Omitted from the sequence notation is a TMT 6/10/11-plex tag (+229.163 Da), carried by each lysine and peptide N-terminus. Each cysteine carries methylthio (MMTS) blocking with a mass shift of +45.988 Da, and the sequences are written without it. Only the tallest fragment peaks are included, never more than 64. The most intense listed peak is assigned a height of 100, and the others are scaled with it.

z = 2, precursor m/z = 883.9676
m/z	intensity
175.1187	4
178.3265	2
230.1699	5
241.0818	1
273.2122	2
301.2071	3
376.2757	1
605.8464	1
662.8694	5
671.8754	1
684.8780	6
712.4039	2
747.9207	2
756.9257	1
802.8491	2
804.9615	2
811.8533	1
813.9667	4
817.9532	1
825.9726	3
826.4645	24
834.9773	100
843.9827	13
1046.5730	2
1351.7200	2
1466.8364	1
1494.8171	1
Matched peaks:
mz,ion
175.1187,y1
230.1699,intact tag
273.2122,a1
301.2071,b1
605.8464,b10-98(2+)
662.8694,b11-98(2+)
684.8780,y13-98(2+)
712.4039,b12-98(2+)
747.9207,b13-98(2+)
834.9773,p-98(2+)
1046.5730,y10
1494.8171,b13-98
Peptide call: APS[+79.9663]RGGVNFLNVAR
Estimated confidence: fairly high, 90%
Mods: phosphorylation on S3; Elemental formula: C71[13C]4H125N23[15N]O23P; Theoretical neutral mass: 1765.9192 Da; Precursor mass error: +0.8 ppm; Matched intensity: 69%; Cleavages seen: 3 of 13; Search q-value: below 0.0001; Protein match: Calcium-binding and coiled-coil domain-containing protein 1 (Calcoco1, Q8CGU1); Species: Mus musculus; Order not fixed by the main ion series: P2-R4, G5-A13

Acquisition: Source organism: Mus musculus. The sample: strain: C57BL/6J; material: quadriceps muscle; extract: TiO2 phosphopeptide enrichment (acetyl-lysine flow-through); sex: male; mixed groups: young, aged, aged + Corylin, pooled reference. The protease here was trypsin. Instrument = Orbitrap Fusion Lumos.